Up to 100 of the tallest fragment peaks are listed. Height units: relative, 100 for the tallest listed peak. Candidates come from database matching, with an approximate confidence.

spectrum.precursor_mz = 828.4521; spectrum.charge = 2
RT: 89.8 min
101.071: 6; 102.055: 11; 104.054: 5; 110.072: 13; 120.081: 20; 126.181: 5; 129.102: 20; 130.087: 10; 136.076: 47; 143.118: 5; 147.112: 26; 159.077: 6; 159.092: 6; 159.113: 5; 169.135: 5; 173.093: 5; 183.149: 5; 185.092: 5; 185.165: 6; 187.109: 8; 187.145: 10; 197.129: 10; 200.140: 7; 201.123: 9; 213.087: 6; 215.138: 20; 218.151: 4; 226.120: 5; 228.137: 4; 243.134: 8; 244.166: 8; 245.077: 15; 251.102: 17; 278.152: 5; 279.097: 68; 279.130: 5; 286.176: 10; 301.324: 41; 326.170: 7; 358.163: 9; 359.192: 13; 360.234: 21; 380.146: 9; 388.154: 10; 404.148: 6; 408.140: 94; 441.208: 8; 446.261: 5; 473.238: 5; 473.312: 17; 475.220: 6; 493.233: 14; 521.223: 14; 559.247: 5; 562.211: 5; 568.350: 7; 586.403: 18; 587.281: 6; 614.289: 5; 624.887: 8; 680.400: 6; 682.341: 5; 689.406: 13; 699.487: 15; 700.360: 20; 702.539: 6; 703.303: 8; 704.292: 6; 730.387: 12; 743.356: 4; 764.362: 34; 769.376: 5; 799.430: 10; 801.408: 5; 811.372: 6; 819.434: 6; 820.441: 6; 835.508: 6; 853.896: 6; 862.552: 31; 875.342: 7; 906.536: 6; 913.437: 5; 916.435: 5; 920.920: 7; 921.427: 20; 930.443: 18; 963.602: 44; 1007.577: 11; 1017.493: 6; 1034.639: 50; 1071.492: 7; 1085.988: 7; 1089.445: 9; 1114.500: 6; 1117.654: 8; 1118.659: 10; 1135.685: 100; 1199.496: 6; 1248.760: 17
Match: YDEITATYLLLGRK - near certain
Modified residues: none
Theoretical neutral mass: 1654.8930 Da
Precursor error: -2.0 ppm
Explained intensity: 58%
Bond coverage: 11 of 13
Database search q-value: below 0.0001
From protein: MAP/microtubule affinity-regulating kinase 3 (Mark3, Q03141)
Protein positions: 354-367
Stretches of unproven order: Y1-D2, G12-R13
Fragment matches: 102.055 immonium E, 129.102 y1-H2O, 130.087 y1-NH3, 136.076 immonium Y, 147.112 y1, 173.093 int(TA), 187.145 int(IT-CO), 197.129 int(IT-H2O), 215.138 int(IT), 243.134 int(EI), 245.077 int(DE), 251.102 a2, 279.097 b2, 286.176 int(ITA), 358.163 int(DEI), 360.234 y3, 380.146 a3, 408.140 b3, 473.312 y4, 521.223 b4, 568.350 y10++, 586.403 y5, 624.887 y11++, 680.400 y12-H2O++, 689.406 y12++, 699.487 y6, 862.552 y7, 963.602 y8, 1034.639 y9, 1118.659 y10-NH3, 1135.685 y10, 1248.760 y11

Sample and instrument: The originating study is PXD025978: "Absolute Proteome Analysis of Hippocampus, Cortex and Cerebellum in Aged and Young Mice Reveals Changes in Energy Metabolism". organism=Mus musculus. Sample conditions: strain: C57BL/10J; extract: SDS lysate, MED FASP LysC and trypsin digest. The proteins were cleaved with trypsin. Fragment spectra were generated by HCD and measured on Q Exactive HF.